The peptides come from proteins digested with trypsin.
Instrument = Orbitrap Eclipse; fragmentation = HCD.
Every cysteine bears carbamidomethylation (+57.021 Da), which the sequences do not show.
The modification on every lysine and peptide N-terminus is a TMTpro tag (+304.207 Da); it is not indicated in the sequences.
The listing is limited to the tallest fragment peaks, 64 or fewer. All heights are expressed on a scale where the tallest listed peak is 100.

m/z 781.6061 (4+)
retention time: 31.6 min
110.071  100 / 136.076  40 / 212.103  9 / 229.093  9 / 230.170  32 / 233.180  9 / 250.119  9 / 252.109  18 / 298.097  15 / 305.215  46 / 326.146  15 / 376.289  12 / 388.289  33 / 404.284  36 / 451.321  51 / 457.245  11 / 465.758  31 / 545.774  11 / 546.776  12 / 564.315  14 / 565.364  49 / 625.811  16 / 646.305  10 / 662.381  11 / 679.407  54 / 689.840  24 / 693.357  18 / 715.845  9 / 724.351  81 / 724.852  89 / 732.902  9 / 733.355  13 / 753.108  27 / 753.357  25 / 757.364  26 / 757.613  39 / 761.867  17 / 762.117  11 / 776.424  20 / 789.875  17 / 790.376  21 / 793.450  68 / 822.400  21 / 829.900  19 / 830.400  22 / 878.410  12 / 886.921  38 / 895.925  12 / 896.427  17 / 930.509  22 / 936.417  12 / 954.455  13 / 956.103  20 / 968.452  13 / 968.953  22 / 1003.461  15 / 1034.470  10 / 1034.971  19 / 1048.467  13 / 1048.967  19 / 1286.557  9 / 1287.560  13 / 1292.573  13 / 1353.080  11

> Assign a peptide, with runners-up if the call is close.
VCEENRGTQS[Phospho]PNNYCHNNNK
Estimated confidence: 99%

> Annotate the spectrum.
110.071 -> immonium H, 136.076 -> immonium Y, 212.103 -> int. PN, 229.093 -> int. NN, 252.109 -> int. HN, 298.097 -> int. CH, 305.215 -> cleaved tag, 326.146 -> int. PNN, 376.289 -> a1+, 404.284 -> b1+, 451.321 -> y1+, 457.245 -> y5-NH3++, 465.758 -> y5++, 545.774 -> y6++, 546.776 -> b6++, 564.315 -> b2+, 565.364 -> y2+, 625.811 -> b8++, 662.381 -> y3-NH3+, 679.407 -> y3+, 689.840 -> b9++, 693.357 -> b3+, 724.351 -> b10-H3PO4++, 724.852 -> b10-H3PO4++ 13C, 776.424 -> y4-NH3+, 789.875 -> y10++, 790.376 -> y10++ 13C, 793.450 -> y4+, 822.400 -> b4+, 829.900 -> b12-H3PO4++, 830.400 -> b12-H3PO4++ 13C, 886.921 -> b13-H3PO4++, 930.509 -> y5+, 968.452 -> b14-H3PO4++, 968.953 -> b14-H3PO4++ 13C, 1048.467 -> b15-H3PO4++, 1048.967 -> b15-H3PO4++ 13C

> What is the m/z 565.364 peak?
m/z 565.364, ion y2+, the last 2 residues (NK), charge 1+.